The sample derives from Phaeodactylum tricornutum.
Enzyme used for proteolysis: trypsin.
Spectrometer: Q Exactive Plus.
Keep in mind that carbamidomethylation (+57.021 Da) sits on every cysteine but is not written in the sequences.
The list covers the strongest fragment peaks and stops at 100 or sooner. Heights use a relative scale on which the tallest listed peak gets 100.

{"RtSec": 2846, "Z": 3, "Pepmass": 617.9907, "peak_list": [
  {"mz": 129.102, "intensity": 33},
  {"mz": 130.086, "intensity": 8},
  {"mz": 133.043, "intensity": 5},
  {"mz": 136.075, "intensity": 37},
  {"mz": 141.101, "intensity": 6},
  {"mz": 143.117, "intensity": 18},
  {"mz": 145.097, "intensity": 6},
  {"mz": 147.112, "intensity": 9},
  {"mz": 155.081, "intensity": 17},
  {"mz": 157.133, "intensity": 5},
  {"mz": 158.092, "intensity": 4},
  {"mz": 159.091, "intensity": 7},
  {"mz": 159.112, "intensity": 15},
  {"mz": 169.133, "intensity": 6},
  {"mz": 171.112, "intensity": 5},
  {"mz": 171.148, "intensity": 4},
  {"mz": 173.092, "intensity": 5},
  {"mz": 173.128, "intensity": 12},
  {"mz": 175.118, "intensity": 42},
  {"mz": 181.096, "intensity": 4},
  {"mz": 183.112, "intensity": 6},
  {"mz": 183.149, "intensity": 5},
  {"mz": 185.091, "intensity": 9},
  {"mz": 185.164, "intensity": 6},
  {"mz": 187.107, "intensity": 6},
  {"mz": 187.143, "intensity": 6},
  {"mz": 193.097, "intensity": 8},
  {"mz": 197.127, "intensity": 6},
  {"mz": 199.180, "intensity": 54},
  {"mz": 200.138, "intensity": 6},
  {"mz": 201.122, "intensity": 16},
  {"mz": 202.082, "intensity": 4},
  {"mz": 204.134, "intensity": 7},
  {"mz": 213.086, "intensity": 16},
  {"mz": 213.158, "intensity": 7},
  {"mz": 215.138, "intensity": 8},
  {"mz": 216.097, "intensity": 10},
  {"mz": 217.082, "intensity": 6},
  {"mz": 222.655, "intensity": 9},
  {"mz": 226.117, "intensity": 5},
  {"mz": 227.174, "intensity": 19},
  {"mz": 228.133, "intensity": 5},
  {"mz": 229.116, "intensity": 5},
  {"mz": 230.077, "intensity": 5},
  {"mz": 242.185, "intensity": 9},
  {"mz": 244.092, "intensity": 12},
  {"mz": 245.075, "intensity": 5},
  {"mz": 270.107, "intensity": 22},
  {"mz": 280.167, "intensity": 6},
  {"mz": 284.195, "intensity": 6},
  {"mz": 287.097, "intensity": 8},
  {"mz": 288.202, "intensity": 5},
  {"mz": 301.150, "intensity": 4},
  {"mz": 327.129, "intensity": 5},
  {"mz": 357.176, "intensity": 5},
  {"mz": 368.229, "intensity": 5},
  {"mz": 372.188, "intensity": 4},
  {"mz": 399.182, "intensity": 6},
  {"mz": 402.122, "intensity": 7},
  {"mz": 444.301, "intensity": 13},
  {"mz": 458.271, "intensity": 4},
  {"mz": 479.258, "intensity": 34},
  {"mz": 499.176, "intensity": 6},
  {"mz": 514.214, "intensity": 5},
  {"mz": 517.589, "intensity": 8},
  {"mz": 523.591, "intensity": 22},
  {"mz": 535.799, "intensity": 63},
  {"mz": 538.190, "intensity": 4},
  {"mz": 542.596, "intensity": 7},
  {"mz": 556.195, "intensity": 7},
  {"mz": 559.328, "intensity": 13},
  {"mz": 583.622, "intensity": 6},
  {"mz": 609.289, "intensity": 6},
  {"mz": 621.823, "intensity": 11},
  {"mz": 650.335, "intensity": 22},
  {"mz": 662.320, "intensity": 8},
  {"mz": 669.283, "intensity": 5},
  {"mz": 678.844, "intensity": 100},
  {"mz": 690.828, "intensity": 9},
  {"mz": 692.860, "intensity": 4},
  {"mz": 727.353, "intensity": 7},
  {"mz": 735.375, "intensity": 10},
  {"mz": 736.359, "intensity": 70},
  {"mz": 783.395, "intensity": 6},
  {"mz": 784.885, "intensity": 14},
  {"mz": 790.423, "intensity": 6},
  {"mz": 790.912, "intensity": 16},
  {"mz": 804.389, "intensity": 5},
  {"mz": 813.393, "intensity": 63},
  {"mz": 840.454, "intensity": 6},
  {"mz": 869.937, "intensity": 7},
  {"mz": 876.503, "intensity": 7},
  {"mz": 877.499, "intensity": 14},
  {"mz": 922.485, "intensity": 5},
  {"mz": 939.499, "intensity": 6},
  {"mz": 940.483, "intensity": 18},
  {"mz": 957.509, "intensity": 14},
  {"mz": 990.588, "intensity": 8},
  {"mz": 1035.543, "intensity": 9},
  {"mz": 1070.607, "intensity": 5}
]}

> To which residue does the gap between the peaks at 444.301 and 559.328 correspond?
Measured gap 115.027 versus residue mass 115.027: a match to aspartate (D).

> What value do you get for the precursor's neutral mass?
Result 1850.950 Da; calc: (m/z − 1.00728) × 3.

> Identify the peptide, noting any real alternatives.
LLGPDGGGDIPSVDDIRR - secure

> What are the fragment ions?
{"143.117": "int. LG-28", "155.081": "int. GP", "158.092": "y1-17", "159.112": "int. SV-28", "171.112": "int. LG", "175.118": "y1", "185.091": "int. PS", "187.107": "int. SV", "199.180": "a2", "201.122": "int. DI-28", "213.086": "int. PD", "222.655": "y3^2", "227.174": "b2", "229.116": "int. DI", "230.077": "int. DGG", "270.107": "int. GPD", "280.167": "y4^2", "284.195": "b3", "287.097": "int. DGGG", "327.129": "int. GPDG", "444.301": "y3", "479.258": "y8^2", "499.176": "int. PDGGGD", "514.214": "int. PSVDD", "523.591": "y15^3", "535.799": "y9^2", "542.596": "y16^3", "559.328": "y4", "621.823": "y11^2", "650.335": "y12^2", "678.844": "y13^2", "727.353": "y14-18^2", "736.359": "y14^2", "784.885": "y15^2", "804.389": "y16-18^2", "813.393": "y16^2", "869.937": "y17^2", "939.499": "y8-18", "940.483": "y8-17", "957.509": "y8"}